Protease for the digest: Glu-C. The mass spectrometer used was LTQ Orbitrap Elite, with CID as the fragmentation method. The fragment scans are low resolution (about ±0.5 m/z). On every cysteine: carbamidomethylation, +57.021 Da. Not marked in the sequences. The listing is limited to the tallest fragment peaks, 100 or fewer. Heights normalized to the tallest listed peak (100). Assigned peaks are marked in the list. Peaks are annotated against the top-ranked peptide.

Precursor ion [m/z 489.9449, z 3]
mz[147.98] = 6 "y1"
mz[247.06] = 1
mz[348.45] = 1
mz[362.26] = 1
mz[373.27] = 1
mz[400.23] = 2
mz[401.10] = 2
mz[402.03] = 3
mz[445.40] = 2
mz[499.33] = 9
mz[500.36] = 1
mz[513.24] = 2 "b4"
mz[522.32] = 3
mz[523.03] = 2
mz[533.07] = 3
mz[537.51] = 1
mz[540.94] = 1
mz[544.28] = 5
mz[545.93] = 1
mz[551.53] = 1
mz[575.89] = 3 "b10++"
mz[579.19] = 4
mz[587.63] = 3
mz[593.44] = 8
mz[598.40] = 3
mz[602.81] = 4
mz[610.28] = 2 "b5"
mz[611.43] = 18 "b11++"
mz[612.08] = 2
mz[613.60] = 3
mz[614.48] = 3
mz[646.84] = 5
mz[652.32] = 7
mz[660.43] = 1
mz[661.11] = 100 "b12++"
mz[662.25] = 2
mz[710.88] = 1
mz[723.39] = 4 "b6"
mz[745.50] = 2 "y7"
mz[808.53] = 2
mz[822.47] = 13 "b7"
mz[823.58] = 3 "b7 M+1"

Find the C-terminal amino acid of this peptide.
Glutamate [E].

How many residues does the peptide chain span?
Its length is 13 residues.

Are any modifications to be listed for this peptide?
No.

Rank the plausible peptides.
VHFEPIVKLSAVE
Reliability: 99%

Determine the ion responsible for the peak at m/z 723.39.
m/z 723.39: b6, the first 6 residues (VHFEPI), charge 1+.

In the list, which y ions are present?
y1 and y7.